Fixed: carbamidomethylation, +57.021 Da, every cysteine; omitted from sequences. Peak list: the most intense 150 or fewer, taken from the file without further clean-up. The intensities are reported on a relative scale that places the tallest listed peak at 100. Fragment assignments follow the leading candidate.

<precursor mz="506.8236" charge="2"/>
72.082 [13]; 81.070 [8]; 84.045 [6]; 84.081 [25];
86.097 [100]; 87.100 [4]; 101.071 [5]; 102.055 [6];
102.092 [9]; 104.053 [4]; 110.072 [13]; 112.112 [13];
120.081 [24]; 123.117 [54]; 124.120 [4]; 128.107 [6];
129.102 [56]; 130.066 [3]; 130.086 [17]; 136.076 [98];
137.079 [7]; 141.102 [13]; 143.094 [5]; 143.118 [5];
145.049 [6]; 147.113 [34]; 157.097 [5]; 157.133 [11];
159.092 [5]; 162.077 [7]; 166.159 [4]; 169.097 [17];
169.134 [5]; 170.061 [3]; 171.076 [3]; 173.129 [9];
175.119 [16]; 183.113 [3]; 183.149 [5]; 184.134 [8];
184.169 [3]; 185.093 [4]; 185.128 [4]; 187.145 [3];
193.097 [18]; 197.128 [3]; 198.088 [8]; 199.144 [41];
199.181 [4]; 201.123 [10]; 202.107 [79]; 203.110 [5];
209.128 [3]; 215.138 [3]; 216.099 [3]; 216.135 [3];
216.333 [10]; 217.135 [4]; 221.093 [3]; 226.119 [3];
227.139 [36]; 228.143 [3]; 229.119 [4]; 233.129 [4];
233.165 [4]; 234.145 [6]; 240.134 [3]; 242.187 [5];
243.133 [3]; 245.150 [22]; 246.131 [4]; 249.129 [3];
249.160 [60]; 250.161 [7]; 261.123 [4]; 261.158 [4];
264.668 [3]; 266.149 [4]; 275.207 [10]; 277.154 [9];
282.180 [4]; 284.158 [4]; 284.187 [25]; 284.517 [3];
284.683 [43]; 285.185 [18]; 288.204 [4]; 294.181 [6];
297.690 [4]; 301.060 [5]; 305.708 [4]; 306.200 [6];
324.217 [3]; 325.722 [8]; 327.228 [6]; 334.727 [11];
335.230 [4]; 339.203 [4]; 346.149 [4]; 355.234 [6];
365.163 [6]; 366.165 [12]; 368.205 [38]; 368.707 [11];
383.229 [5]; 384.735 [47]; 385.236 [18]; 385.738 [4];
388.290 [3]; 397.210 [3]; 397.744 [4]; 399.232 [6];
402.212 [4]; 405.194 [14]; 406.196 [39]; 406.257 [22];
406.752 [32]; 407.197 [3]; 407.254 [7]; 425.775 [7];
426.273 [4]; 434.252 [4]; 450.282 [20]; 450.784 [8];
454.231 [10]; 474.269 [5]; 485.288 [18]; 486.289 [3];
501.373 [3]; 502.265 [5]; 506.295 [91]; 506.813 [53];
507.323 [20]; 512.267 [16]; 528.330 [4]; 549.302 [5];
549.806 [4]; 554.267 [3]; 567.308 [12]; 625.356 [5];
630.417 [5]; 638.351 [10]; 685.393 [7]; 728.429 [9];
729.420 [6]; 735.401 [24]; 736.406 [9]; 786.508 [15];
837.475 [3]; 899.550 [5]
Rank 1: unidentified
Measured neutral mass: 1011.633 Da

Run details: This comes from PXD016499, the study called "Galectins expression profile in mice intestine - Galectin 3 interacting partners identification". Taxon: Mus musculus. Sample conditions: strain: C57BL/6; material: jejunum enterocytes. The peptides result from digestion with trypsin. Dissociation method: HCD.